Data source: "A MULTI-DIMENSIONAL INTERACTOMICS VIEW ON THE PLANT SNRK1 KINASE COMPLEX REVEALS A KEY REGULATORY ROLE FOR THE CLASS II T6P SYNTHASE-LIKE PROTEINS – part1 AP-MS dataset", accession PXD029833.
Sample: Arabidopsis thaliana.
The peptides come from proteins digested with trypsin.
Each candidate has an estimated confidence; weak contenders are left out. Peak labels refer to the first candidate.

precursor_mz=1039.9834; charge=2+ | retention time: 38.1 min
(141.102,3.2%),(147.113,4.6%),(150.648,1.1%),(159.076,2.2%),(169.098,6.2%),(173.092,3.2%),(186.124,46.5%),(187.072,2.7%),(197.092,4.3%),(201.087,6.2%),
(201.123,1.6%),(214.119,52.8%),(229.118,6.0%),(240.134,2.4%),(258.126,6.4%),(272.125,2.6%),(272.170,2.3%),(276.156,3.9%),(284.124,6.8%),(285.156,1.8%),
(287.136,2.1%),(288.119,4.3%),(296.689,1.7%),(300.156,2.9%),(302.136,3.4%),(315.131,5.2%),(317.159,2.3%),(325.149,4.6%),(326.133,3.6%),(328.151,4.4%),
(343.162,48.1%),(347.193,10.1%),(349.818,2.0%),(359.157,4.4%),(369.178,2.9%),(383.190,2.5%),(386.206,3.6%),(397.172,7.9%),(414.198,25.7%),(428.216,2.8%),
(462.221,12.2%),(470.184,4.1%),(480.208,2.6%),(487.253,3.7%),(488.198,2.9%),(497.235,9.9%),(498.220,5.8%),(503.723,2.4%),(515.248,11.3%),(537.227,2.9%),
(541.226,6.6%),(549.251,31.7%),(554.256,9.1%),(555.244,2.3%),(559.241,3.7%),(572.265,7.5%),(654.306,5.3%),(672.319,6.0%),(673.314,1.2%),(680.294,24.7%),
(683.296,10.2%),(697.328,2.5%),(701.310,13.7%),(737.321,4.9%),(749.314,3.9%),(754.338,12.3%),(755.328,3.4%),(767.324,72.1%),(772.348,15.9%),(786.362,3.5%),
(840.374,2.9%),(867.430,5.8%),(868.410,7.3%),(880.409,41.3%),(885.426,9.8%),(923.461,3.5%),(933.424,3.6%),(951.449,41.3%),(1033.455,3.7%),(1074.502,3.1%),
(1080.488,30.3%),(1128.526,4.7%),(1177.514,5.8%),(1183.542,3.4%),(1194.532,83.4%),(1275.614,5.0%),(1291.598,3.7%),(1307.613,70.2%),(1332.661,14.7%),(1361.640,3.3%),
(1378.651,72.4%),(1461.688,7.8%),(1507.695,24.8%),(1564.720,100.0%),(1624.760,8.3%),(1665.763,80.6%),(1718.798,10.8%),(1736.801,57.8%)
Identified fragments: {"147.113": "y1", "159.076": "TG internal", "173.092": "AT internal", "186.124": "a2", "187.072": "GE internal", "197.092": "b2-NH3", "201.087": "EA internal", "201.123": "LS internal", "214.119": "b2", "229.118": "VE internal", "276.156": "y2", "284.124": "EAT-H2O internal", "288.119": "TGE internal", "300.156": "VEA internal", "302.136": "EAT internal", "315.131": "NEA internal", "325.149": "b3-H2O", "326.133": "b3-NH3", "343.162": "b3", "347.193": "y3", "359.157": "EATG internal", "386.206": "a4", "397.172": "b4-NH3", "414.198": "b4", "428.216": "EALN internal", "462.221": "y4", "487.253": "a5", "497.235": "b5-H2O", "498.220": "b5-NH3", "515.248": "b5", "549.251": "y5", "554.256": "b6-H2O", "555.244": "b6-NH3", "572.265": "b6", "654.306": "y12++", "673.314": "a7", "680.294": "y6", "683.296": "b7-H2O", "701.310": "b7", "749.314": "y7-H2O", "755.328": "b8-NH3", "767.324": "y7", "772.348": "b8", "868.410": "b9-NH3", "880.409": "y8", "885.426": "b9", "933.424": "y18++", "951.449": "y9", "1080.488": "y10", "1128.526": "b11", "1177.514": "y11-NH3", "1194.532": "y11", "1307.613": "y12", "1378.651": "y13", "1507.695": "y14", "1564.720": "y15", "1665.763": "y16", "1718.798": "y17-H2O", "1736.801": "y17"}
Peptide call: NVEATGEALNEALSMSDAEK - 99%
PTMs: none; Precursor error: +2.3 ppm; Intensity explained: 88%; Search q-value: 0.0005; Source protein: Probable alpha,alpha-trehalose-phosphate synthase [UDP-forming] 7 (TPS7, Q9LMI0); Taxon: Arabidopsis thaliana; Measured neutral mass: 2077.952 Da